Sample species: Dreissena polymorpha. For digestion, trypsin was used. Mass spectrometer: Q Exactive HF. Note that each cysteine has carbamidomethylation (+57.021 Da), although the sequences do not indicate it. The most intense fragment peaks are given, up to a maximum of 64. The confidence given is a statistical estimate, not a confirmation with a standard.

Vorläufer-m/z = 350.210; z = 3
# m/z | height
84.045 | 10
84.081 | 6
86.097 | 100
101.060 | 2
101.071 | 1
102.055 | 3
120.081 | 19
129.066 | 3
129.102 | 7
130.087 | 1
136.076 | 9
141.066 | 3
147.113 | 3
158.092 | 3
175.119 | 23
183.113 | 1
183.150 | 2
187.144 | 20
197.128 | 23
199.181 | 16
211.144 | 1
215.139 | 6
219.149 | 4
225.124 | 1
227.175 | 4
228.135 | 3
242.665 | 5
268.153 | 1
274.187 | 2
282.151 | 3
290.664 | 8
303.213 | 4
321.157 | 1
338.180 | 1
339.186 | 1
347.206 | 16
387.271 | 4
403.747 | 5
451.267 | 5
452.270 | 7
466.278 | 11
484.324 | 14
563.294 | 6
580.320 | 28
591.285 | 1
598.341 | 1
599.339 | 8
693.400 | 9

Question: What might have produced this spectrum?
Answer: {"ELLLNYKR": "firm"}

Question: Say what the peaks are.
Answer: 175.119 (y1) | 303.213 (y2) | 466.278 (y3) | 580.320 (y4) | 290.664 (y4 2+) | 693.400 (y5) | 347.206 (y5 2+) | 403.747 (y6 2+) | 158.092 (y1-NH3) | 563.294 (y4-NH3) | 282.151 (y4-NH3 2+) | 225.124 (b2-H2O) | 102.055 (a1) | 215.139 (a2) | 199.181 (LL-CO internal) | 227.175 (LL internal) | 228.135 (LN internal) | 84.045 (E-H2O immonium) | 84.081 (K-NH3 immonium) | 86.097 (L/I immonium) | 136.076 (Y immonium)

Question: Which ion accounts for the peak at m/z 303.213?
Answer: Peak at m/z 303.213, assigned y2: the last 2 residues (KR), charge 1+.